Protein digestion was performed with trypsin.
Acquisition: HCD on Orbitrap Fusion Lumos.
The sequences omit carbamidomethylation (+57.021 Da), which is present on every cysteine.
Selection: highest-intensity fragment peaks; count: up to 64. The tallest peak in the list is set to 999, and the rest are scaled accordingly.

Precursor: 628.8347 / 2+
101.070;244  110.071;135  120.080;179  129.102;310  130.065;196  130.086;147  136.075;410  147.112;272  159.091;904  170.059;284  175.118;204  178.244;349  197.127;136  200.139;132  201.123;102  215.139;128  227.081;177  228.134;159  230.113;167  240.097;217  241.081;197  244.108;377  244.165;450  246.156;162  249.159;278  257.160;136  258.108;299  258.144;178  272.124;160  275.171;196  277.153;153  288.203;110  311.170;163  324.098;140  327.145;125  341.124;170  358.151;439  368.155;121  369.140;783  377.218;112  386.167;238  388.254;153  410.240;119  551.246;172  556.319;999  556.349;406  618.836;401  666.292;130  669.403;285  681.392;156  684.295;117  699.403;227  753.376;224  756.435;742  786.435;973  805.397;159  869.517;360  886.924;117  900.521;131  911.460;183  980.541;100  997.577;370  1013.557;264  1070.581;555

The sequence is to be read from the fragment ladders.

Charge 2+ and m/z 628.8347 put the neutral mass of the precursor at 1255.655 Da.

Reading the y ions from the C-terminus, with water plus a proton (19.018) as the start:
y1 147.112: +128.094 = K
y2 275.171: +128.059 = Q
y3 388.254: +113.083 = L/I
y5 556.349: +168.095 = a gap (could be A + P, in either order)
y6 699.403: +143.054 = E(+14.02)
y7 786.435: +87.032 = S
y9 1013.557: +227.122 = a gap (could be A + R, or L/I + N, or Q + V, in either order)
y10 1070.581: +57.024 = G
Subtracting the last y ion from MH+: 186.08 = W

b ladder, read from the N-terminal end, beginning with a proton (1.007):
b2 244.108: +243.101 = a gap (could be D + Q, or E + N, or G + W, in either order)
b3 358.151: +114.043 = N

Across the two ladders, b 358.151 to the complement of y 786.435: 113.08 = L/I

These singly charged ions give only part of the sequence: WGNLSE(+14.02)<168.095>LQK. L stands for leucine or isoleucine, which have the same mass.

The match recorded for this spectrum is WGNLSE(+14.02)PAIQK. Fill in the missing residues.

168.095 Da is PA, whose residues add up to 168.090.
The peptide's calculated mass is 1255.656 Da.

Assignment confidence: 90%
Peak identities: 101.07 -> imm. Q, 129.10 -> y1-H2O, 130.09 -> y1-NH3, 147.11 -> y1, 159.09 -> imm. W, 244.11 -> b2, 257.16 -> y2-H2O, 258.14 -> y2-NH3, 275.17 -> y2, 341.12 -> b3-NH3, 358.15 -> b3, 388.25 -> y3, 410.24 -> int PAIQ, 556.35 -> y5, 681.39 -> y6-H2O, 684.30 -> b6-NH3, 699.40 -> y6, 786.44 -> y7, 1013.56 -> y9, 1070.58 -> y10